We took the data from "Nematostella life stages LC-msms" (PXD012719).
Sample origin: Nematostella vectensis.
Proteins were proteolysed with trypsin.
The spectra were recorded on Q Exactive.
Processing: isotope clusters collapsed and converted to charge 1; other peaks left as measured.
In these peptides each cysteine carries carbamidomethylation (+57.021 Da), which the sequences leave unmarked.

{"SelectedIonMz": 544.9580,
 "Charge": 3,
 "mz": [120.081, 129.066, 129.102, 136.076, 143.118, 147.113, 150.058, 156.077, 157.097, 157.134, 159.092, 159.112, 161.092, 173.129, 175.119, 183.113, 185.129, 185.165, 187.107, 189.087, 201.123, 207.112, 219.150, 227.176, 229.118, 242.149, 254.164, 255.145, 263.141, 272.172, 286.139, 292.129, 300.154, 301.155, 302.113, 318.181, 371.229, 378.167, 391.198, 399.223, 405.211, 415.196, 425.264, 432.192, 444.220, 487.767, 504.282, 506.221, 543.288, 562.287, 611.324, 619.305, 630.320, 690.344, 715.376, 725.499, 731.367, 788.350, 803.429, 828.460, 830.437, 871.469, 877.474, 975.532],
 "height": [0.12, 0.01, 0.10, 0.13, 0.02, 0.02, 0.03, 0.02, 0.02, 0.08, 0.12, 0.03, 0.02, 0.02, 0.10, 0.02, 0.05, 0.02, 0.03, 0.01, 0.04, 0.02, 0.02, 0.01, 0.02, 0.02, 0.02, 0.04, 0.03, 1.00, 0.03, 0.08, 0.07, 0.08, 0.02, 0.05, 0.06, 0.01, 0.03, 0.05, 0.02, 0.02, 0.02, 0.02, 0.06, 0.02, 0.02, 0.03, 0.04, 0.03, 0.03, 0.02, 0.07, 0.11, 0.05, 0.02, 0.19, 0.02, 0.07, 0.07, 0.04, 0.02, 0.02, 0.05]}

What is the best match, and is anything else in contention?
LADVYQIVTSVGDPR (firm, 99%)

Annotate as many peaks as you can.
175.119 [y(1)], 272.172 [y(2)], 444.220 [y(4)], 543.288 [y(5)], 630.320 [y(6)], 731.367 [y(7)], 830.437 [y(8)], 185.129 [b(2)], 300.154 [b(3)], 399.223 [b(4)], 562.287 [b(5)], 690.344 [b(6)], 803.429 [b(7)], 255.145 [y(2)-NH3], 263.141 [y(5)-H2O(2+)], 157.134 [a(2)], 371.229 [a(4)], 129.102 [internal VG-CO], 157.097 [internal VG], 159.112 [internal SV-CO], 161.092 [internal TS-CO], 173.129 [internal VT-CO], 183.113 [internal VT-H2O], 187.107 [internal SV], 189.087 [internal TS], 201.123 [internal VT], 242.149 [internal QI], 286.139 [internal ADV], 292.129 [internal YQ], 378.167 [internal DVY], 391.198 [internal VYQ], 405.211 [internal YQI], 504.282 [internal VYQI], 506.221 [internal DVYQ], 136.076 [Y immonium]

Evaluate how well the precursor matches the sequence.
Compared with the calculated m/z (544.9579), the error amounts to +0.2 ppm.